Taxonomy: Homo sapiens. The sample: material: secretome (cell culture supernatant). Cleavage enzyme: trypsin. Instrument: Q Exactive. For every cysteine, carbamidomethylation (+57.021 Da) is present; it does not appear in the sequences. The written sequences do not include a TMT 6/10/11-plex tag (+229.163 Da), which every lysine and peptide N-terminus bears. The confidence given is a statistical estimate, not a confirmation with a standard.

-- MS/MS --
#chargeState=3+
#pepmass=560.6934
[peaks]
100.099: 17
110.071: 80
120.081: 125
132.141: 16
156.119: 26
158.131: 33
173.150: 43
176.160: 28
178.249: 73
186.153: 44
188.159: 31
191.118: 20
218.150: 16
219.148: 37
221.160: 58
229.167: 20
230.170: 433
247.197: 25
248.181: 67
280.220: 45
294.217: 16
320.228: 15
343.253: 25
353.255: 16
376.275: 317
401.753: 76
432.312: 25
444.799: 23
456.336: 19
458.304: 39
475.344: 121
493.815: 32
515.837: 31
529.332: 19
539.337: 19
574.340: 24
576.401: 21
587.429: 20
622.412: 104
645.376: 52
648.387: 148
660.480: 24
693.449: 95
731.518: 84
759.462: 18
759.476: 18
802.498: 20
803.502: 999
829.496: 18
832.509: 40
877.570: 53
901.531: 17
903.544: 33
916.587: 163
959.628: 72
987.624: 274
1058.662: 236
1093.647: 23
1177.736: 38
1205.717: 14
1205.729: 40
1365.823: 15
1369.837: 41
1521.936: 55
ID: KTDIAAFVK
Confidence: 0.99
Modified residues: only the fixed ones | Molecular formula: C70[13C]12H137N14[15N]3O19 | Theoretical neutral mass: 1679.0590 Da | Share of listed intensity explained: 66% | Observed mass: 1679.058 Da | Stretches of unproven order: T2-D3
Ion assignments: 376.275 (y1+); 475.344 (y2+); 622.412 (y3+); 693.449 (y4+); 877.570 (y6+); 1093.647 (y8+); 587.429 (b1+); 294.217 (b1++); 803.502 (b3+); 916.587 (b4+); 987.624 (b5+); 1058.662 (b6+); 1205.729 (b7+); 660.480 (a2+); 959.628 (a5+); 1177.736 (a7+); 120.081 (F immonium); 230.170 (cleaved tag)